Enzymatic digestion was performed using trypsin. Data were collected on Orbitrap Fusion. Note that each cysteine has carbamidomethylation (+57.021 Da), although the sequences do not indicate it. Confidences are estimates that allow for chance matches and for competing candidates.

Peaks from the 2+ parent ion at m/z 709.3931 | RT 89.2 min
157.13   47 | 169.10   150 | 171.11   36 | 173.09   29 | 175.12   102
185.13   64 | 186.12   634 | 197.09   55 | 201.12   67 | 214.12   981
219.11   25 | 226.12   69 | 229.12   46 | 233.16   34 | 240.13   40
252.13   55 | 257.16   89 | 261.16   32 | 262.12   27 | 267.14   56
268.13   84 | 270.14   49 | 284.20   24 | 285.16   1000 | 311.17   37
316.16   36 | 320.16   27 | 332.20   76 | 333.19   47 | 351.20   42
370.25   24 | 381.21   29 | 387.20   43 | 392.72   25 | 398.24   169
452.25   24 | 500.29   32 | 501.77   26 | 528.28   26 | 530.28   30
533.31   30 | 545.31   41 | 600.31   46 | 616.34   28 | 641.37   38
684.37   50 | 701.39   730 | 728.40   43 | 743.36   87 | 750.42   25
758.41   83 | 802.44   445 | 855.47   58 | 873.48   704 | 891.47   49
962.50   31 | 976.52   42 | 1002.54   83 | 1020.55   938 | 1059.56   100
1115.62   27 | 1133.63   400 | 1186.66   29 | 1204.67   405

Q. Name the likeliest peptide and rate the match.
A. NVALFATPATVASR [very high]

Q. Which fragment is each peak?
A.
y1: 175.12
y3: 333.19
y5: 533.31
y7: 701.39
y7++: 351.20
y8: 802.44
y9: 873.48
y10: 1020.55
y11: 1133.63
y12: 1204.67
b2: 214.12
b3: 285.16
b4: 398.24
b5: 545.31
b6: 616.34
y3-NH3: 316.16
y7-NH3: 684.37
y8-H2O++: 392.72
y9-H2O: 855.47
y10-H2O: 1002.54
y10-H2O++: 501.77
y11-H2O: 1115.62
y12-H2O: 1186.66
b2-NH3: 197.09
b3-H2O: 267.14
b3-NH3: 268.13
b4-NH3: 381.21
b5-NH3: 528.28
a2: 186.12
a3: 257.16
a4: 370.25
AL-CO internal: 157.13
PA internal: 169.10
VA internal: 171.11
AT internal: 173.09
AL internal: 185.13
TV internal: 201.12
FA internal: 219.11
LF-CO internal: 233.16
ATP-H2O internal: 252.13
LF internal: 261.16
ATP internal: 270.14
VAL internal: 284.20
FAT internal: 320.16
ALF internal: 332.20

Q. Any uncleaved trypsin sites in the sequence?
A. None.

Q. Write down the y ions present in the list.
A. y1, y3, y5, y7, y8, y9, y10, y11 and y12.

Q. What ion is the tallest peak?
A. You are looking at b3 at m/z 285.16, which corresponds to the first 3 residues (NVA), charge 1+.

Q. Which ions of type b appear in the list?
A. b2, b3, b4, b5 and b6.